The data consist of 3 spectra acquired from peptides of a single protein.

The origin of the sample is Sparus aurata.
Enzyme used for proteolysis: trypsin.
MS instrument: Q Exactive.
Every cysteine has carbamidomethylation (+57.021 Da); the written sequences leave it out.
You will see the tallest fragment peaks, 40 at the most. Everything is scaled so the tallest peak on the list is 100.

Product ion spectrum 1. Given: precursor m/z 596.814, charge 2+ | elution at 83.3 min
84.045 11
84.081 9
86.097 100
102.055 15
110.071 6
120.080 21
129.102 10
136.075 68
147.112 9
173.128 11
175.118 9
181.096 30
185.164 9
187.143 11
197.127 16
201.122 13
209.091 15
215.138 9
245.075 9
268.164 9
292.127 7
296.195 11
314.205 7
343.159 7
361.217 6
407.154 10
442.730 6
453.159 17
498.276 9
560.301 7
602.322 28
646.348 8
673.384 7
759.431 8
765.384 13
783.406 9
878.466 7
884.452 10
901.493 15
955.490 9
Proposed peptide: YQDLINDIAK - 0.99
Matched peaks: 147.112 [y1 +K] | 560.301 [y5] | 673.384 [y6 +I] | 901.493 [y8 +DL] | 292.127 [b2 +YQ] | 407.154 [b3 +D] | 129.102 [y1-H2O] | 201.122 [y2-NH3] | 314.205 [y3-NH3] | 343.159 [internal IND] | 84.045 [imm Q-NH3] | 84.081 [imm K-NH3] | 86.097 [imm L/I] | 136.075 [imm Y]

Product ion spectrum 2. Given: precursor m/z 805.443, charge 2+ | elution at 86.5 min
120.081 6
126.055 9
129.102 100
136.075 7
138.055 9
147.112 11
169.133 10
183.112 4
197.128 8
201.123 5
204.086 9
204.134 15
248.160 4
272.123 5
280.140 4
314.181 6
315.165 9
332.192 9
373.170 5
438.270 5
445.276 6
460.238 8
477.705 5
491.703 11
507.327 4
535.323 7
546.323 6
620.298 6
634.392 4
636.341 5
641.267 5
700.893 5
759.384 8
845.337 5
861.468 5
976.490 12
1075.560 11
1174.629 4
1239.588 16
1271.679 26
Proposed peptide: (-17.03)-QVKPVVDDSLTLQGK - 0.99
Matched peaks: 147.112 [y1 +K] | 204.134 [y2 +G] | 332.192 [y3 +Q] | 445.276 [y4 +L] | 546.323 [y5 +T] | 861.468 [y8 +DSL] | 976.490 [y9 +D] | 1075.560 [y10 +V] | 1174.629 [y11 +V] | 1271.679 [y12 +P] | 636.341 [y12++] | 535.323 [b5] | 634.392 [b6 +V] | 129.102 [y1-H2O] | 314.181 [y3-H2O] | 315.165 [y3-NH3] | 183.112 [a2] | 507.327 [a5]

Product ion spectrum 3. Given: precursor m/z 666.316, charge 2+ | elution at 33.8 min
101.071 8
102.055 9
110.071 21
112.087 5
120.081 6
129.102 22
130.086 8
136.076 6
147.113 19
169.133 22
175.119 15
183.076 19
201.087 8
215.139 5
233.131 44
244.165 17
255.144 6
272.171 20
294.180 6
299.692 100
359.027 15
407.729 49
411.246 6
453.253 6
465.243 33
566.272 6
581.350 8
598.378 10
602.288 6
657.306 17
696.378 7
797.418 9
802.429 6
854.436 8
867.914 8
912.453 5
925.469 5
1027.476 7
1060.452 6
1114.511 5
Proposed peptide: (+42.01)-SASDDTDGLRPR - 0.99
Matched peaks: 175.119 [y1 +R] | 272.171 [y2 +P] | 598.378 [y5 +GLR] | 407.729 [y7++ +TD] | 465.243 [y8++ +D] | 566.272 [y10++ +SD] | 201.087 [b2 +(+42.01)-SA] | 1060.452 [b10] | 255.144 [y2-NH3] | 411.246 [y3-NH3] | 581.350 [y5-NH3] | 696.378 [y6-NH3] | 797.418 [y7-NH3] | 912.453 [y8-NH3] | 1027.476 [y9-NH3] | 1114.511 [y10-NH3] | 183.076 [b2-H2O] | 102.055 [a1] | 657.306 [parent-H2O++] | 112.087 [imm R-NH3]

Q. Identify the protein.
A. IQ motif containing GTPase activating protein 1 (IQGAP1, A0A671W2W0).